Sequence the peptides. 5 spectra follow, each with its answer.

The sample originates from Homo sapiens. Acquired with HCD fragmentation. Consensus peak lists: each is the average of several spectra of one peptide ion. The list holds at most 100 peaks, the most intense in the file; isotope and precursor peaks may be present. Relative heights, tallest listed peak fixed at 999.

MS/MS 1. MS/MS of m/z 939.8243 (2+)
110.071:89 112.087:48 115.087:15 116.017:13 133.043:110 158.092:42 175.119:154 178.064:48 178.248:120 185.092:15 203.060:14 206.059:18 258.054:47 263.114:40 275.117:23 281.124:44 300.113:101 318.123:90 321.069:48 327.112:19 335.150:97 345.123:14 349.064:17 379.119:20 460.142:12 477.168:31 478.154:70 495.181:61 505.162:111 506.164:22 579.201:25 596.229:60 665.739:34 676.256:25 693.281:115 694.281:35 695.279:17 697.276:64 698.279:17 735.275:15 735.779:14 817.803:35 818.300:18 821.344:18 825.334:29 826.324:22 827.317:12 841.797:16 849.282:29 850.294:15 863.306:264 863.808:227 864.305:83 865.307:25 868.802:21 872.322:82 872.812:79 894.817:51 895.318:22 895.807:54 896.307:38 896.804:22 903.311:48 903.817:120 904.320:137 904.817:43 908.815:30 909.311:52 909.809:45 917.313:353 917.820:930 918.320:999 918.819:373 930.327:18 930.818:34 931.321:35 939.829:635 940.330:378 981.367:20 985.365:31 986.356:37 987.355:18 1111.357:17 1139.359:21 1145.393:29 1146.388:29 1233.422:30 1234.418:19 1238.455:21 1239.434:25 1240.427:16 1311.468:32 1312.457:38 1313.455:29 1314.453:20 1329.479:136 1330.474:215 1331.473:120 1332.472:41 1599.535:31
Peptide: C[Carbamidomethyl]C[Carbamidomethyl]RPC[Carbamidomethyl]C[Carbamidomethyl]C[Carbamidomethyl]QTTC[Carbamidomethyl]C[Carbamidomethyl]R 99%
Residues whose order the peaks leave open: P4-C5
Fragment matches: 112.087 (imm(R-NH3)); 133.043 (a1); 158.092 (y1-NH3); 175.119 (y1); 318.123 (y2-NH3); 321.069 (b2); 335.150 (y2); 460.142 (b3-NH3); 477.168 (b3); 478.154 (y3-NH3); 495.181 (y3); 579.201 (y4-NH3); 596.229 (y4); 697.276 (y5); 698.279 (y5 isotope); 825.334 (y6); 826.324 (y6 isotope); 827.317 (y6 2nd isotope); 930.818 (prec-H2O^2); 931.321 (prec-H2O^2 isotope); 939.829 (prec^2); 940.330 (prec^2 isotope); 985.365 (y7); 986.356 (y7 isotope); 987.355 (y7 2nd isotope); 1145.393 (y8); 1146.388 (y8 isotope)

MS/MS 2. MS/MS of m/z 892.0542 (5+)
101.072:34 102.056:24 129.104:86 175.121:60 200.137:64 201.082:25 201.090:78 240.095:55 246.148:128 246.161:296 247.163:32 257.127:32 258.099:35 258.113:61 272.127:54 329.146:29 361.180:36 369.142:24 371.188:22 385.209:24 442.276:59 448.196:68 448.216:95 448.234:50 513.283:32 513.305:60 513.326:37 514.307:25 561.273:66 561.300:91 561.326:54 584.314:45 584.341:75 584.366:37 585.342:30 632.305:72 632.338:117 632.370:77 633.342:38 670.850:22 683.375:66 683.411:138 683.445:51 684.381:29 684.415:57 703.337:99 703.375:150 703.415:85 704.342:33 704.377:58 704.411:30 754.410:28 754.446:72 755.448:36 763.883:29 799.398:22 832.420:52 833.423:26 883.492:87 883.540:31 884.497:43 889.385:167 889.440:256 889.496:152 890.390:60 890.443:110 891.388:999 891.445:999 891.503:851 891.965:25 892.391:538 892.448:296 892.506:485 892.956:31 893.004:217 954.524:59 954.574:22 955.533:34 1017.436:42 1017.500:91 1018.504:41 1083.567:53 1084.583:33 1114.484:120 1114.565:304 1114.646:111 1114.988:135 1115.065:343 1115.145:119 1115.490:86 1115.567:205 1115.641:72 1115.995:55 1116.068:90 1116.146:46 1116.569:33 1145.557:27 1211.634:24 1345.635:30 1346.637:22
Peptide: NRM[Oxidation]IQRLTAEIENAKC[Carbamidomethyl]QRAKLEAAVAEAEQQGEAALSDAR 90%
Residues whose order the peaks leave open: N1-R18, A19-E27, A28-E29, D38-A39
Fragment matches: 101.072 (imm(Q)); 102.056 (imm(E)); 175.121 (y1); 201.082 (b3-NH3^2); 240.095 (internal GEA-H2O); 258.113 (internal GEA); 272.127 (internal EAA); 329.146 (internal AEQ); 361.180 (y3); 371.188 (internal EAAV); 385.209 (internal LEAA); 442.276 (internal RLTA); 448.216 (y4); 561.300 (y5); 632.338 (y6); 633.342 (y6 isotope); 703.375 (y7); 704.377 (y7 isotope); 832.420 (y8); 833.423 (y8 isotope); 889.440 (y9); 890.443 (y9 isotope); 1017.500 (y10); 1018.504 (y10 isotope); 1083.567 (b9-NH3); 1084.583 (b9-NH3 isotope); 1114.565 (y22^2); 1115.065 (y22^2 isotope); 1115.567 (y22^2 2nd isotope); 1116.068 (y22^2 3rd isotope); 1145.557 (y11); 1211.634 (b10-H2O); 1345.635 (y13); 1346.637 (y13 isotope)

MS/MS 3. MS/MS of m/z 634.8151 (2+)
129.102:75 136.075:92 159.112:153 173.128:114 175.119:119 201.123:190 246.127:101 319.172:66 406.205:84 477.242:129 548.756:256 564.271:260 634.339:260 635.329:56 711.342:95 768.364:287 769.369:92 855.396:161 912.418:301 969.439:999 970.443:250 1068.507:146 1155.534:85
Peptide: LSVGGSGFSASSGR 99%
Residues whose order the peaks leave open: S12-G13
Fragment matches: 173.128 (a2); 175.119 (y1); 201.123 (b2); 319.172 (y3); 406.205 (y4); 477.242 (y5); 564.271 (y6); 711.342 (y7); 768.364 (y8); 769.369 (y8 isotope); 855.396 (y9); 912.418 (y10); 969.439 (y11); 970.443 (y11 isotope); 1068.507 (y12); 1155.534 (y13)

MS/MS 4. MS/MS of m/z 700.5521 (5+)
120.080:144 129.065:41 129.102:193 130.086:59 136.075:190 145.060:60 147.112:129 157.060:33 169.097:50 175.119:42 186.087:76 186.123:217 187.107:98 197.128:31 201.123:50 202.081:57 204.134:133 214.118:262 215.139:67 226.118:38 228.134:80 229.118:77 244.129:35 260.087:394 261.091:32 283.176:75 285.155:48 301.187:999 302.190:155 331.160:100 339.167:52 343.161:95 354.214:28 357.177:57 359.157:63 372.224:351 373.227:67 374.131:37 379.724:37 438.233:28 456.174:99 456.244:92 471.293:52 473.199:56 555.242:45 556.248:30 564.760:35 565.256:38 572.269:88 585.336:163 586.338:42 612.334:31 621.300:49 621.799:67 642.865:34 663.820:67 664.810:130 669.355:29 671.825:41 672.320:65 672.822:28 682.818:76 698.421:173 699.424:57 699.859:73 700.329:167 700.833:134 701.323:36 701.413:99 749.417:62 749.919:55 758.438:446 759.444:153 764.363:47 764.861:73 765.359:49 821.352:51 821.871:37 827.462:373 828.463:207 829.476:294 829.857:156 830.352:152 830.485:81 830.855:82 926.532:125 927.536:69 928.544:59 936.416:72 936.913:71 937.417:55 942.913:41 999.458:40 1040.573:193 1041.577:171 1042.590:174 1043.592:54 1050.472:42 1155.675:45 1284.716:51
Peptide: M[Oxidation]ALKKNHKEEM[Oxidation]SQLTGQNSGDVNVEINVAPGK 90%
Residues whose order the peaks leave open: M1-V22
Fragment matches: 129.102 (y1-H2O); 130.086 (y1-NH3); 147.112 (y1); 186.123 (y2-H2O); 187.107 (y2-NH3); 204.134 (y2); 226.118 (internal APG); 260.087 (internal SGD); 261.091 (internal SGD isotope); 283.176 (y3-H2O); 285.155 (internal NVA); 301.187 (y3); 302.190 (y3 isotope); 339.167 (internal EIN-H2O); 343.161 (internal NVE); 354.214 (y4-H2O); 357.177 (internal EIN); 359.157 (internal SGDV); 372.224 (y4); 373.227 (y4 isotope); 374.131 (internal NSGD); 456.244 (internal NVEI); 471.293 (y5); 585.336 (y6); 586.338 (y6 isotope); 698.421 (y7); 699.424 (y7 isotope); 827.462 (y8); 828.463 (y8 isotope); 926.532 (y9); 927.536 (y9 isotope); 928.544 (y9 2nd isotope); 1040.573 (y10); 1041.577 (y10 isotope); 1042.590 (y10 2nd isotope); 1043.592 (y10 3rd isotope)

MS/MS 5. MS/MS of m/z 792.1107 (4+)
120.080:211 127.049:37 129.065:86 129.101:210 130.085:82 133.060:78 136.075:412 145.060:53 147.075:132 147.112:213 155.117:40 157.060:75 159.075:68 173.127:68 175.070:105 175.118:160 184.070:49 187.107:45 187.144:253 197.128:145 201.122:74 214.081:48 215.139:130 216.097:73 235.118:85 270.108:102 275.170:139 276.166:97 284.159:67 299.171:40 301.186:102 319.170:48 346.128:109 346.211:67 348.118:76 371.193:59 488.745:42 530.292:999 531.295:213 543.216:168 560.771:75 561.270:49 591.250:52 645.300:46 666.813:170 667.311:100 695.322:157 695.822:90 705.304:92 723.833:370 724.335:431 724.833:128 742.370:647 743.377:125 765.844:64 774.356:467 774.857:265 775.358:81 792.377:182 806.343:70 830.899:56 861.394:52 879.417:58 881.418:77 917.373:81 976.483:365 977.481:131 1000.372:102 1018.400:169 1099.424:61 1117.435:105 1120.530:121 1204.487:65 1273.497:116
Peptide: SSSSGHPC[Carbamidomethyl]MSVSSLTLTGGPDGSPHPDPSAGAK 99%
Residues whose order the peaks leave open: S3-H6, P7-V11, S13-L14, P20-D21, G22-S23, P26-D27, P28-S29, G31-A32
Fragment matches: 127.049 (internal SG-H2O); 129.065 (internal AG); 129.101 (y1-H2O); 130.085 (y1-NH3); 145.060 (internal SG); 147.075 (a2); 147.112 (y1); 157.060 (b2-H2O); 159.075 (internal TG); 175.070 (b2); 187.107 (internal SV); 187.144 (internal LT-CO); 197.128 (internal LT-H2O); 201.122 (y2-NH3); 215.139 (internal LT); 216.097 (internal TGG); 235.118 (internal HP); 270.108 (internal GPD); 275.170 (y3); 346.211 (y4); 488.745 (y10^2); 530.292 (y6); 531.295 (y6 isotope); 543.216 (b6); 560.771 (y12^2); 561.270 (y12^2 isotope); 591.250 (internal PDGSPH); 666.813 (y14^2); 667.311 (y14^2 isotope); 695.322 (y15^2); 695.822 (y15^2 isotope); 723.833 (y16^2); 724.335 (y16^2 isotope); 724.833 (y16^2 2nd isotope); 742.370 (y8); 743.377 (y8 isotope); 765.844 (y17-NH3^2); 774.356 (y17^2); 774.857 (y17^2 isotope); 775.358 (y17^2 2nd isotope); 830.899 (y18^2); 879.417 (y9); 881.418 (y19^2); 976.483 (y10); 977.481 (y10 isotope); 1000.372 (b10-H2O); 1099.424 (b11-H2O); 1117.435 (b11); 1120.530 (y12); 1204.487 (b12); 1273.497 (b13-H2O)